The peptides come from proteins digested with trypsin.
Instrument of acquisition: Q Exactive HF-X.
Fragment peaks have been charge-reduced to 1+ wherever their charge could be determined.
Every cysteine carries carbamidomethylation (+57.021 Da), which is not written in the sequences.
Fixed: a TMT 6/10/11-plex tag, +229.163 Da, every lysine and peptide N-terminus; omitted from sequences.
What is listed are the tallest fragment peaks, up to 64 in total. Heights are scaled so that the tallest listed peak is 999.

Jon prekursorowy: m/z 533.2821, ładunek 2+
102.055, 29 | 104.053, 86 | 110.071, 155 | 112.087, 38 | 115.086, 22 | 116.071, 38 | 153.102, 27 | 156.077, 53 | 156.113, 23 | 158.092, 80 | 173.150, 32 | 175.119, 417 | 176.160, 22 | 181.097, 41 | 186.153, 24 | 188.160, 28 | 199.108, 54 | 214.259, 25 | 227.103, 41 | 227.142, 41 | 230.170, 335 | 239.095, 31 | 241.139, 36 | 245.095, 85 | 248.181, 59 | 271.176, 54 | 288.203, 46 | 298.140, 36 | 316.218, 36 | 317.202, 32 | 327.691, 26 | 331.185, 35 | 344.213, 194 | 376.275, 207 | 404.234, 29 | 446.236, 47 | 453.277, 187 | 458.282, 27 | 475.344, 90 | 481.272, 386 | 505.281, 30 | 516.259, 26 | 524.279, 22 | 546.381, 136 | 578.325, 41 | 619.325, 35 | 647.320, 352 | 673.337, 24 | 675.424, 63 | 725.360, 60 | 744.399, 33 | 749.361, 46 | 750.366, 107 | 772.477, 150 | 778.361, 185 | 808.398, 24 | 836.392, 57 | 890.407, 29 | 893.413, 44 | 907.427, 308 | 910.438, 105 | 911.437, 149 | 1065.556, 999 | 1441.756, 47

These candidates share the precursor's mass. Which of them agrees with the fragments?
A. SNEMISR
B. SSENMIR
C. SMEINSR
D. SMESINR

B, i.e. SSENMIR. The matched b and y ions number 3 for A, 7 for B, 3 for C and 3 for D.

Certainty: 95%
Matched peaks: 102.055 -> immonium E, 104.053 -> immonium M, 112.087 -> immonium R-NH3, 158.092 -> y1-NH3, 175.119 -> y1, 230.170 -> tag ion, 271.176 -> y2-NH3, 288.203 -> y2, 317.202 -> b1, 404.234 -> b2, 505.281 -> a3, 516.259 -> y4-NH3, 524.279 -> precursor-H2O^2, 619.325 -> a4, 647.320 -> b4, 749.361 -> y6, 750.366 -> a5, 778.361 -> b5, 1065.556 -> precursor